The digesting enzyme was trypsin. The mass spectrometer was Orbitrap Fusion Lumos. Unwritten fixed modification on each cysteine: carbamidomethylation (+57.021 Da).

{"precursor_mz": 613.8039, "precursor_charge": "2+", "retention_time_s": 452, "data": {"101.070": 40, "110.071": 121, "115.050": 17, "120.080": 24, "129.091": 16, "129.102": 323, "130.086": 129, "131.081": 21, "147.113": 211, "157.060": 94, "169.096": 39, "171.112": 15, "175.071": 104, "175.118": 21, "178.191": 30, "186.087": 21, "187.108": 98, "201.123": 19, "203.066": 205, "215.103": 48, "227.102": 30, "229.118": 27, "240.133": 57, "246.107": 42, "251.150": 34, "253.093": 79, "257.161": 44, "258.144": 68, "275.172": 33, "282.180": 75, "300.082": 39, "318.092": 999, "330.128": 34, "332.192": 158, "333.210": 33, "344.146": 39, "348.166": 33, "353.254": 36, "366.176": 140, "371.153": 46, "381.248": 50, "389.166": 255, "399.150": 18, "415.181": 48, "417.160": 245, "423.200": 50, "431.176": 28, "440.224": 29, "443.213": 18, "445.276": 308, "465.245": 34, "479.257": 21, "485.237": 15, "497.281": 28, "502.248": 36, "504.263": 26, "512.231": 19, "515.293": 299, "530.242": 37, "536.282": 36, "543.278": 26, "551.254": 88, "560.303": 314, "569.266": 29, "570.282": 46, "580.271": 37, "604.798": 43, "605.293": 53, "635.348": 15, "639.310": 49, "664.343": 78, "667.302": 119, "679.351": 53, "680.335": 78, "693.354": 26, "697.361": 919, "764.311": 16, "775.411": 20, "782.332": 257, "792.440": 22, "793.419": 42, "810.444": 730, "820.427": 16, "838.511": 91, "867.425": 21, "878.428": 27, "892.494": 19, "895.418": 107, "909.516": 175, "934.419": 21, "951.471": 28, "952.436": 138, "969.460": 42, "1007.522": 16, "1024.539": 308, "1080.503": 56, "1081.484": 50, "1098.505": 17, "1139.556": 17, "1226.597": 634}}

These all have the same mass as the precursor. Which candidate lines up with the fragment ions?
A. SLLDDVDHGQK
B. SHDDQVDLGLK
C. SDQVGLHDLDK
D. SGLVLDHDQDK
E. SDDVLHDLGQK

Best fit: E

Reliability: 0.99
Assignments: 101.070 Q immonium; 110.071 H immonium; 129.102 y1-H2O; 130.086 y1-NH3; 147.113 y1; 171.112 internal LG; 175.071 a2; 186.087 internal GQ; 187.108 internal DV-CO; 201.123 internal DL-CO; 203.066 b2; 215.103 internal DV; 229.118 internal DL; 251.150 internal LH; 253.093 internal HD; 257.161 y2-H2O; 258.144 y2-NH3; 275.172 y2; 300.082 b3-H2O; 318.092 b3; 330.128 internal DDV; 332.192 y3; 366.176 internal LHD; 389.166 a4; 399.150 b4-H2O; 417.160 b4; 423.200 internal HDLG; 443.213 internal DDVL; 445.276 y4; 465.245 internal DVLH; 479.257 internal LHDL; 502.248 a5; 504.263 y9-NH3(2+); 512.231 b5-H2O; 530.242 b5; 543.278 y5-NH3; 560.303 y5; 570.282 y10(2+); 604.798 precursor-H2O(2+); 605.293 precursor-NH3(2+); 639.310 a6; 667.302 b6; 679.351 y6-H2O; 680.335 y6-NH3; 697.361 y6; 782.332 b7; 792.440 y7-H2O; 793.419 y7-NH3; 810.444 y7; 867.425 a8; 892.494 y8-NH3; 895.418 b8; 909.516 y8; 934.419 b9-H2O; 952.436 b9; 1007.522 y9-NH3; 1024.539 y9; 1080.503 b10; 1139.556 y10; 1226.597 precursor